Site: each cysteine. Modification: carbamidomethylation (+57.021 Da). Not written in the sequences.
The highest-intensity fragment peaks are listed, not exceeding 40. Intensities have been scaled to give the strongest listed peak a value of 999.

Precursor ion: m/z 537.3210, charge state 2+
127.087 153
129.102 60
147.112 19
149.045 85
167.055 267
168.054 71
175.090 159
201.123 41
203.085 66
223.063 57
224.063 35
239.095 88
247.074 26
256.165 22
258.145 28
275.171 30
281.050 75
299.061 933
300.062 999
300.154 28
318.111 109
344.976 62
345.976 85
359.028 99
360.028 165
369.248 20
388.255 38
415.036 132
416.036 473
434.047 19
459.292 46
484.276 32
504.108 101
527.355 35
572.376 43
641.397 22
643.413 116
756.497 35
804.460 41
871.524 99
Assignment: GVIYNPLIGK
Probability: 90%
Modified residues: none
Calculated mass: 1072.6281 Da
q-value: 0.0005
Source protein: Ubiquinone biosynthesis O-methyltransferase, mitochondrial (COQ3, A0A0F7SQX3)
Taxon: Phaffia rhodozyma
Neutral mass: 1072.627 Da
Fragment matches: 129.102 [a2] | 147.112 [y1] | 527.355 [y5] | 641.397 [y6] | 804.460 [y7]
Apparently also in the isolation window: AMDIALALQK [z=2] - 203.085 [b2] | 275.171 [y2] | 318.111 [b3] | 388.255 [y3] | 459.292 [y4] | 572.376 [y5] | 643.413 [y6] | 756.497 [y7] | 871.524 [y8]

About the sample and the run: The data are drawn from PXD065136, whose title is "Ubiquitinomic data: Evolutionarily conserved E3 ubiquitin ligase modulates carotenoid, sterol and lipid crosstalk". Biological source: Phaffia rhodozyma. Sample conditions: strain: CBS 6938; material: cells; time: 12 h culture; extract: K-ε-GG ubiquitin remnant peptide enrichment. The sample was digested using trypsin. Mass spectrometer: Q Exactive HF-X. Fragmentation method: HCD.